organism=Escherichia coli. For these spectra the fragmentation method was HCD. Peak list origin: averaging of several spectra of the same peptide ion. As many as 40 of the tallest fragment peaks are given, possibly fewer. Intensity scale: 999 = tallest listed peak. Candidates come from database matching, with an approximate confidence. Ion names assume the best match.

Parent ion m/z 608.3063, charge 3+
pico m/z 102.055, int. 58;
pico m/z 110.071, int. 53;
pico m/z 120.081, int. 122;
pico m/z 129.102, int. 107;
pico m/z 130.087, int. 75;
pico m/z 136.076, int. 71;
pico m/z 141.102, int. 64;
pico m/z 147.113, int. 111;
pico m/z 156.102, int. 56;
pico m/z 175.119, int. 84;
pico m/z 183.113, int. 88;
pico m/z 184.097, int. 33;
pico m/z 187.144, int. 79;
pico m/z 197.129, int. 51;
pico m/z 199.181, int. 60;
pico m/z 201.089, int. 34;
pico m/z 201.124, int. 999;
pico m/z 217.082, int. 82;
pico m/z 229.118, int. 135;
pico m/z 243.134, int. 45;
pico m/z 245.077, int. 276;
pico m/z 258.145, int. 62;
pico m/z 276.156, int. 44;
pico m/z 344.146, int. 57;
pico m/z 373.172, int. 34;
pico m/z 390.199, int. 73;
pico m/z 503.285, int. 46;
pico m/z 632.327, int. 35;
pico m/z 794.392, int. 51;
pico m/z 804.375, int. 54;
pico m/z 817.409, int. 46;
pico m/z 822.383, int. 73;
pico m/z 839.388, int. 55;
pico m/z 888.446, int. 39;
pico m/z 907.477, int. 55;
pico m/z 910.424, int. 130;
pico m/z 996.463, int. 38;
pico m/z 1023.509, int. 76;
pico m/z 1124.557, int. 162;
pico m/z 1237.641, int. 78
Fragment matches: 147.11 = y1 | 276.16 = y2 | 390.20 = y3 | 503.29 = y4 | 839.39 = y7 | 910.42 = y8 | 1023.51 = y9 | 1124.56 = y10 | 1237.64 = y11 | 229.12 = b2 | 344.15 = b3 | 129.10 = y1-H2O | 130.09 = y1-NH3 | 258.15 = y2-H2O | 373.17 = y3-NH3 | 201.12 = a2 | 217.08 = int(DE-CO) | 243.13 = int(EI) | 245.08 = int(DE) | 102.06 = E immonium
Putative peptide: DLDEIITIAGQELNEK and a sodium ion in place of a proton (+21.982 Da), position not fixed by the fragments, very strong
Source protein: Pantothenate synthetase (panC, P31663)